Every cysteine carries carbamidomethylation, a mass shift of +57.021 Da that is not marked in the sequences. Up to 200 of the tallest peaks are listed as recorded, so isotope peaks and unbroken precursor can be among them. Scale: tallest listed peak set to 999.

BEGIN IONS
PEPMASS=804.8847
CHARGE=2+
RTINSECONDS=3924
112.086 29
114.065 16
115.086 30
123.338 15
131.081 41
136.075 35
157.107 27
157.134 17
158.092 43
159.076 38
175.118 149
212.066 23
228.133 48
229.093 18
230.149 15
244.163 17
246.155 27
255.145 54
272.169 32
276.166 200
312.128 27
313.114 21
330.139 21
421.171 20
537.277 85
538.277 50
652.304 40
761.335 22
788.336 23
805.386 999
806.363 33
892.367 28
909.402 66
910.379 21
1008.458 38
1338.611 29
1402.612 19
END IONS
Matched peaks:
| m/z | ion |
|---|---|
| 112.09 | immonium R-NH3 |
| 131.08 | a2+ |
| 136.08 | immonium Y |
| 157.11 | y1-H2O+ |
| 158.09 | y1-NH3+ |
| 159.08 | b2+ |
| 175.12 | y1+ |
| 228.13 | internal IN |
| 229.09 | internal NN |
| 244.16 | a3+ |
| 246.16 | y2+ |
| 312.13 | internal NNT-H2O |
| 330.14 | internal NNT |
| 537.28 | y5+ |
| 538.28 | y5+ isotope |
| 652.30 | y6+ |
| 909.40 | y8+ |
Proposed peptide: SAINNTVQEDYGAAR (99%)
Mods: none
Monoisotopic mass: 1607.7540 Da
Precursor mass error: +0.5 ppm
Share of listed intensity explained: 32%
Cleavages seen: 6 of 14
Protein: AAA+ ATPase domain-containing protein (CHLRE_16g685450v5, A0A2K3CUR8)
Position in protein: 539-553
Protein's organism: Chlamydomonas reinhardtii
Precursor neutral mass: 1607.755 Da
Order taken from the database: S1-A2, I3-V7, Q8-E9, Y11-A13

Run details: Species: Chlamydomonas reinhardtii. Recorded for this sample: strain: M32; genotype: wild type; material: isolated cilia. Digest: trypsin. Instrument: Q Exactive HF; fragmentation: HCD.